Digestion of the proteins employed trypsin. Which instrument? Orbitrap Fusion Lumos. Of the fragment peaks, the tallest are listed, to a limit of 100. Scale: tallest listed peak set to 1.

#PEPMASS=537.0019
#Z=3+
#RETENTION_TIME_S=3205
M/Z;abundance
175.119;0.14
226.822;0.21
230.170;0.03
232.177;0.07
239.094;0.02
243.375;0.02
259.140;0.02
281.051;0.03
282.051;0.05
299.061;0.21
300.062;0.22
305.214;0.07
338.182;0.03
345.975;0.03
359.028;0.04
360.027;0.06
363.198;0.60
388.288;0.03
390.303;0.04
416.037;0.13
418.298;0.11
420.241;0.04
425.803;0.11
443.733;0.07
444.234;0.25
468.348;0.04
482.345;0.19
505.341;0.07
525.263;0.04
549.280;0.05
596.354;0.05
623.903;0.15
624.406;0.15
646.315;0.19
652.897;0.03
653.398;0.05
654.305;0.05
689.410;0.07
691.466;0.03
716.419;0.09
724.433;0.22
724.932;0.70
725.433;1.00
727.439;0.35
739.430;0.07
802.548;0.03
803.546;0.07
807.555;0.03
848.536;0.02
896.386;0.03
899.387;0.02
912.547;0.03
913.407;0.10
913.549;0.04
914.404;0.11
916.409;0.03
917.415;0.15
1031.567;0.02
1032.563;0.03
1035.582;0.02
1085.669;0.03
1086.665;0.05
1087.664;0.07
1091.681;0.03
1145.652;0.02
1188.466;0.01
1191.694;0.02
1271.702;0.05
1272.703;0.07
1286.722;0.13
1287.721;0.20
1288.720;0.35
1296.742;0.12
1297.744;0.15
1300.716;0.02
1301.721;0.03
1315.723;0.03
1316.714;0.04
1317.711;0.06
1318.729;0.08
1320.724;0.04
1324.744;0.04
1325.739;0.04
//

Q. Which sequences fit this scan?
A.
  (tmtpro)-IK(tmtpro)LPADSTR (probable, 85%)
  another sequence or form (unlikely, 15%)

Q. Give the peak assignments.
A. y3 at 363.198, b3 2+ at 482.345, y6 at 646.315, b6 2+ M+1 at 624.406, b6 2+ at 623.903, y1 at 175.119, b1 at 418.298, b2 2+ at 425.803, whole tag at 305.214, y8 2+ at 596.354, a1 at 390.303, y8 at 1191.694, y2-NH3 at 259.140

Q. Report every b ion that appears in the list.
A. b1, b2, b3 and b6.

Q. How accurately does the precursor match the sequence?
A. That is an error of -1.1 ppm, since the calculated m/z is 537.0025.

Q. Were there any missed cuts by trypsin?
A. The missed-cleavage count is 1, with no cut after K2.

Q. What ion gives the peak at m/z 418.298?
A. m/z 418.298 is assigned as b1, that is, the first residue (I), charge 1+.